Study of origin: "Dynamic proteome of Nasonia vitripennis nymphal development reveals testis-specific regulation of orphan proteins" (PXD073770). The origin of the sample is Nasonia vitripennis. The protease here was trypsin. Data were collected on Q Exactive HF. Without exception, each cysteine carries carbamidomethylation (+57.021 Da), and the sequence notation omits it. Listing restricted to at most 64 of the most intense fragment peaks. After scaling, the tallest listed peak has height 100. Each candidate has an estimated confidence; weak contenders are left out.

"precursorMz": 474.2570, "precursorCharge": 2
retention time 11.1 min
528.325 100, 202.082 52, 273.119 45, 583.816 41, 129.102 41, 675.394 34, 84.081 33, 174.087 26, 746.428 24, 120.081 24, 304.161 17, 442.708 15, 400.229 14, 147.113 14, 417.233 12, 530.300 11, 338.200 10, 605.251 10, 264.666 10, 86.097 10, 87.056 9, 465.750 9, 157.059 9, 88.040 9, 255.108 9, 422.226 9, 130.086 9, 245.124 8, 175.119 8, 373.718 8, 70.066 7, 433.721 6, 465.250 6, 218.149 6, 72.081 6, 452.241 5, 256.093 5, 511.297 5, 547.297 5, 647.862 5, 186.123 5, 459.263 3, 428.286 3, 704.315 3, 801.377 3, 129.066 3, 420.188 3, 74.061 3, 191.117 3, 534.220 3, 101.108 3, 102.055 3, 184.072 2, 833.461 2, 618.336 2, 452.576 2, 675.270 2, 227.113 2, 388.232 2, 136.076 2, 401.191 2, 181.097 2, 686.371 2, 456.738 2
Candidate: NSAFPQRK
Match confidence: near certain, 99%
Mods: none
Mass error: +1.0 ppm
Bonds covered: 5 of 7
Protein match: Large ribosomal subunit protein uL29 (100121722, A0A7M7G4G3)
Residues: 111-118
Order not fixed by the main ion series: P5-R7
Assignments: 70.07: imm(P), 84.08: imm(K-NH3), 87.06: a1, 101.11: imm(K), 120.08: imm(F), 129.10: y1-H2O, 130.09: y1-NH3, 147.11: y1, 174.09: a2, 184.07: b2-H2O, 202.08: b2, 245.12: a3, 255.11: b3-H2O, 256.09: b3-NH3, 264.67: y4 2+, 273.12: b3, 338.20: y5 2+, 373.72: y6 2+, 417.23: y7 2+, 420.19: b4, 465.25: p-H2O 2+, 511.30: y4-NH3, 528.33: y4, 675.39: y5, 746.43: y6, 833.46: y7